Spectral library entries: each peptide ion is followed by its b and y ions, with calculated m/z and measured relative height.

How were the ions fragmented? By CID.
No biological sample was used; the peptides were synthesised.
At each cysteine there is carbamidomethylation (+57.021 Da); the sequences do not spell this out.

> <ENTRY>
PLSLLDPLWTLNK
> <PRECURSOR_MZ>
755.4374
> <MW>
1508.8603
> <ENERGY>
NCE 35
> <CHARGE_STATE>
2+
peak_mz;RelativeIntensity;ion
261.1557;0.050;y2
298.1761;0.140;b3
374.2398;0.050;y3
411.2602;0.190;b4
436.2554;0.010;y7^2
475.2875;0.240;y4
493.7689;0.030;y8^2
524.3442;0.310;b5
550.3110;0.030;y9^2
639.3712;0.720;b6
650.3690;0.070;y11^2
661.3668;0.300;y5
706.9110;0.140;y12^2
736.4240;0.150;b7
774.4509;0.020;y6
849.5081;0.100;b8
871.5036;1.000;y7
986.5306;0.910;y8
1035.5874;0.170;b9
1099.6146;0.420;y9
1136.6350;0.040;b10
1212.6987;0.130;y10
1249.7191;0.070;b11
1299.7307;0.410;y11
1363.7620;0.020;b12
1412.8148;0.030;y12

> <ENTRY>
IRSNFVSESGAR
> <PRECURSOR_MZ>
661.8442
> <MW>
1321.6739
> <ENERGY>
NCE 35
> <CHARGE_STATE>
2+
peak_mz;RelativeIntensity;ion
246.1561;0.033;y2
270.1924;0.098;b2
303.1775;0.120;y3
353.1799;0.022;y7^2
357.2245;0.054;b3
359.2057;0.033;b6^2
390.2096;1.000;y4
402.7218;0.076;b7^2
467.2431;0.022;b8^2
471.2674;0.087;b4
483.7356;0.033;y9^2
510.7591;0.043;b9^2
519.2521;0.130;y5
539.2698;0.033;b10^2
574.7884;0.076;b11^2
605.3022;0.152;y11^2
606.2842;0.424;y6
618.3358;0.239;b5
705.3526;0.315;y7
717.4042;0.293;b6
804.4363;0.163;b7
852.4210;0.228;y8
933.4789;0.978;b8
966.4639;0.196;y9
1020.5109;0.152;b9
1053.4960;0.848;y10
1077.5323;0.087;b10
1148.5695;0.293;b11

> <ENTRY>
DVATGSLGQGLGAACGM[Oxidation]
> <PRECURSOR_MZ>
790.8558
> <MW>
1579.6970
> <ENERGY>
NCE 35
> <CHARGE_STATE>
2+
peak_mz;RelativeIntensity;ion
223.0747;0.030;y2
286.1397;0.060;b3
383.1053;0.430;y3
387.1874;0.120;b4
444.2089;0.100;b5
454.1425;0.460;y4
525.1796;0.130;y5
531.2409;0.170;b6
582.2010;1.000;y6
644.3250;0.350;b7
695.2851;0.160;y7
701.3464;0.300;b8
752.3066;0.930;y8
829.4050;0.470;b9
880.3652;0.180;y9
886.4265;0.120;b10
937.3866;0.800;y10
999.5106;0.980;b11
1050.4707;0.320;y11
1056.5320;0.140;b12
1127.5691;0.340;b13
1137.5027;0.150;y12
1194.5242;0.220;y13
1198.6062;0.380;b14
1295.5719;0.240;y14
1358.6368;0.170;b15
1415.6583;0.070;b16